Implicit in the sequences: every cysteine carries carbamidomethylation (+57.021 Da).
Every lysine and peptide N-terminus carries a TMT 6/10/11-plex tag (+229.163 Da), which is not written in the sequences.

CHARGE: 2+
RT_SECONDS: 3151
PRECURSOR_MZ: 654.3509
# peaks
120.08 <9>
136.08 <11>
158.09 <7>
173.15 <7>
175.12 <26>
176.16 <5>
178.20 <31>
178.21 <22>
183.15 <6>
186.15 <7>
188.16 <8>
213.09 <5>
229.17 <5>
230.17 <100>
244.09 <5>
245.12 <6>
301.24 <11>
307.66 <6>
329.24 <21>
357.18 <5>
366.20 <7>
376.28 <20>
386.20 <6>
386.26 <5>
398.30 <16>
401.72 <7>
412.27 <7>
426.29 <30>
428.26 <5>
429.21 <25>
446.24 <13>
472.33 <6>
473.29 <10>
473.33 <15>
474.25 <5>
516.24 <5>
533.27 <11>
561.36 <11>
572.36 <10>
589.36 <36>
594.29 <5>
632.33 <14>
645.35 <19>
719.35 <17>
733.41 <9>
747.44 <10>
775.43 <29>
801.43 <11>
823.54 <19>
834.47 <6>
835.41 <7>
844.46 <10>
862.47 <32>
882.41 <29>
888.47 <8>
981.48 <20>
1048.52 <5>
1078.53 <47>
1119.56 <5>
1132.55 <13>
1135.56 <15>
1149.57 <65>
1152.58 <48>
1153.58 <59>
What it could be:
1. PVYWSPSSR | high, 99%
PTMs: only the fixed ones | Chemical formula: C58[13C]4H91N14[15N]O16 | Precursor mass error: -0.0 ppm | Explained intensity: 44% | Bonds covered: 6 of 8 | Species: Mus musculus | Order not fixed by the main ion series: P6-S8
Explained peaks:
Y immonium	136.08
y(1)-NH3	158.09
y(1)	175.12
tag ion	230.17
y(2)-NH3	245.12
a(2)	398.30
b(2)	426.29
y(4)-NH3	429.21
y(4)	446.24
y(5)-NH3	516.24
y(5)	533.27
a(3)	561.36
b(3)	589.36
parent-H2O++	645.35
y(6)	719.35
a(4)	747.44
b(4)	775.43
a(5)	834.47
b(5)-H2O	844.46
b(5)	862.47
y(7)	882.41
y(8)	981.48

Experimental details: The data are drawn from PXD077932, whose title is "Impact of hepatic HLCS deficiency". Sampled organism(s): Mus musculus. Recorded for this sample: run type: fraction series; material: liver; genotype: Hlcs floxed; time: 24 h fasted; tmt mix: eGFP-injected control and iCre-injected Hlcs liver knockout; fraction: 8. Cleavage enzyme: trypsin. Acquired on Orbitrap Fusion Lumos with HCD.